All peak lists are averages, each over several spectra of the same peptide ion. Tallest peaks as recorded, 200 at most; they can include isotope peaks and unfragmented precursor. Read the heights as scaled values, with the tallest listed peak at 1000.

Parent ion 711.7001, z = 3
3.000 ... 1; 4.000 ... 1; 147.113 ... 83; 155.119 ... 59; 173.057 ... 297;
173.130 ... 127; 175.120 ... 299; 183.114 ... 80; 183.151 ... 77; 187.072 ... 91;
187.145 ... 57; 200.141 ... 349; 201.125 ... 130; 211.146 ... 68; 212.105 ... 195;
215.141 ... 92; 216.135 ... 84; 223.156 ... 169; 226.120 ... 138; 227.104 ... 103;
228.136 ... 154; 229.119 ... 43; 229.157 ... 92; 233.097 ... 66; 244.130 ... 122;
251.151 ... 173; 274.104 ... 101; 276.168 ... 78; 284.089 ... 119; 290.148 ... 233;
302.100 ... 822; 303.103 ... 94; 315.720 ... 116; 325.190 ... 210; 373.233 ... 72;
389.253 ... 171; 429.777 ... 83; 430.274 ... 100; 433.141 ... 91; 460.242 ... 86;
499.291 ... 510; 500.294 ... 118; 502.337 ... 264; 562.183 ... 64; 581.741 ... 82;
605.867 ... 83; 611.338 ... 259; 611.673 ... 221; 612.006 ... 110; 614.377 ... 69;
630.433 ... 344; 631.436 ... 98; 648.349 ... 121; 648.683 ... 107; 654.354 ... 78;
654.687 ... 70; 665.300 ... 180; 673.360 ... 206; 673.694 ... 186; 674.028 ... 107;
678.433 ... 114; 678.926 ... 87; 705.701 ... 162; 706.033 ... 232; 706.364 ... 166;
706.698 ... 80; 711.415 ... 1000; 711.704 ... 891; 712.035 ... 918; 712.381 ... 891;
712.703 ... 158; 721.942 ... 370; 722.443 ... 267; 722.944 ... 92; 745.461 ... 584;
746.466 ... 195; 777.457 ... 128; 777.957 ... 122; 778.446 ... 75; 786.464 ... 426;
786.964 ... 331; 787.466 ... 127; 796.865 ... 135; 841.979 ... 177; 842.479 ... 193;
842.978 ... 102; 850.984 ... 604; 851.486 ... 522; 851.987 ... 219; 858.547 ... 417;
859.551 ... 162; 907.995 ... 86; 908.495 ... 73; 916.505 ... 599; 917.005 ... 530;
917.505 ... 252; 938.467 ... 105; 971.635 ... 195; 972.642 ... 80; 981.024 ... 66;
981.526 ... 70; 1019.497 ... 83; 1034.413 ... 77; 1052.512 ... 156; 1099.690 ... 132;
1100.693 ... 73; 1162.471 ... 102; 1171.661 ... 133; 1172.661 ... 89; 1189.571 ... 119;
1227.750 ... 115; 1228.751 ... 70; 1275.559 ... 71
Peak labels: p+++ 13C 712.035, p+++ 711.704, p+++ 13C2 712.381, b3 302.100, y14++ 850.984, y15++ 916.505, y6 745.461, y15++ 13C 917.005, y14++ 13C 851.486, y13++ 786.464, y7 858.547, y12++ 721.942, y5 630.433, y13++ 13C 786.964, y1 175.120, b2 173.057, y12++ 13C 722.443, y4 502.337, y15+++ 611.338, y15++ 13C2 917.505, p-NH3+++ 706.033, y15+++ 13C 611.673, y14++ 13C2 851.987, y17+++ 673.360, y8 971.635, y6 13C 746.466, y14-H2O++ 13C 842.479, y17+++ 13C 673.694, y14-H2O++ 841.979, y3 389.253, p-NH3+++ 13C 706.364, y7 13C 859.551, p-H2O+++ 705.701, y9 1099.690, int. ID-CO 201.125, y13-H2O++ 777.457, y13++ 13C2 787.466, int. DK 244.130, y13-H2O++ 13C 777.957, b3-H2O 284.089, y5++ 315.720, y10 1227.750, y15+++ 13C2 612.006, y17+++ 13C2 674.028, y14-H2O++ 13C2 842.978, b10 1162.471, a3 274.104, y5 13C 631.436, b3 13C 303.103, y12++ 13C2 722.944, int. LT 215.141, b4 433.141, int. GE 187.072, y15-NH3++ 907.995, int. SK 216.135, y7++ 429.777, y10-NH3++ 605.867, b10++ 581.741, y8 13C 972.642, p-NH3+++ 13C2 706.698, y2 276.168, y16+++ 654.354, b9 1034.413, y13-H2O++ 13C2 778.446, y15-NH3++ 13C 908.495, y9 13C 1100.693, y6++ 373.233, b11 1275.559, y10 13C 1228.751, y16++ 13C 981.526, y16+++ 13C 654.687, y10++ 614.377, y16++ 981.024, b5 562.183, int. LT-CO 187.145, int. ID 229.119
Ranked matches:
1. DGEMEESKQQLIDKLLTR, probability 99%
Modifications: none
Molecular formula: C89H153N25O33S
Cleavages seen: 16 of 17
Source protein: ATP phosphoribosyltransferase (hisG, P60757)
Order not shown by the fragments: S7-K8

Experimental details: The sample comes from Escherichia coli. Precursor fragmentation: HCD.